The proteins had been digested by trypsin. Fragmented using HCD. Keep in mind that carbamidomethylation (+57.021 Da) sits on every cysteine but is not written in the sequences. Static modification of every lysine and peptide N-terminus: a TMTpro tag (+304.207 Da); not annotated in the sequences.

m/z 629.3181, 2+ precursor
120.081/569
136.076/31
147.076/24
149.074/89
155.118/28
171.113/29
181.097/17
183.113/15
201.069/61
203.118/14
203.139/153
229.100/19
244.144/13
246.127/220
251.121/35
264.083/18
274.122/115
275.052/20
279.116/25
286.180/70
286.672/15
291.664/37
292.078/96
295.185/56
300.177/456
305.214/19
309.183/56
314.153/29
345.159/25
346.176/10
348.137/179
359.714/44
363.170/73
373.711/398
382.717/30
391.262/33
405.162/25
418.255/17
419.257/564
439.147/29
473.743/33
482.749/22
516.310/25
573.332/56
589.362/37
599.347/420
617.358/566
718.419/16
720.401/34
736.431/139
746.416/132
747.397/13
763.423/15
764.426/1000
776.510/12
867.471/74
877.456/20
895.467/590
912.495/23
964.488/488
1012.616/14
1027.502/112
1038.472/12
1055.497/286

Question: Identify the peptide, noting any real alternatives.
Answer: NPTFMCLA
Estimated confidence: 0.99
Competing matches: none close

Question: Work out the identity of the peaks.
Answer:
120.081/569 Imm-F
136.076/31 ?
147.076/24 ?
149.074/89 ?
155.118/28 ?
171.113/29 ?
181.097/17 ?
183.113/15 ?
201.069/61 ?
203.118/14 ?
203.139/153 y2
229.100/19 ?
244.144/13 ?
246.127/220 int. CL-CO
251.121/35 int. FM-CO
264.083/18 int. MC-CO
274.122/115 int. CL
275.052/20 ?
279.116/25 int. FM
286.180/70 ?
286.672/15 ?
291.664/37 ?
292.078/96 int. MC
295.185/56 ?
300.177/456 ?
305.214/19 intact tag
309.183/56 ?
314.153/29 ?
345.159/25 y3-H2O
346.176/10 int. PTF
348.137/179 ?
359.714/44 ?
363.170/73 y3
373.711/398 ?
382.717/30 ?
391.262/33 a1
405.162/25 int. MCL
418.255/17 ?
419.257/564 b1
439.147/29 int. FMC
473.743/33 ?
482.749/22 ?
516.310/25 b2
573.332/56 ?
589.362/37 a3
599.347/420 b3-H2O
617.358/566 b3
718.419/16 ?
720.401/34 ?
736.431/139 a4
746.416/132 b4-H2O
747.397/13 b4-NH3
763.423/15 ?
764.426/1000 b4
776.510/12 ?
867.471/74 a5
877.456/20 b5-H2O
895.467/590 b5
912.495/23 ?
964.488/488 ?
1012.616/14 ?
1027.502/112 a6
1038.472/12 b6-NH3
1055.497/286 b6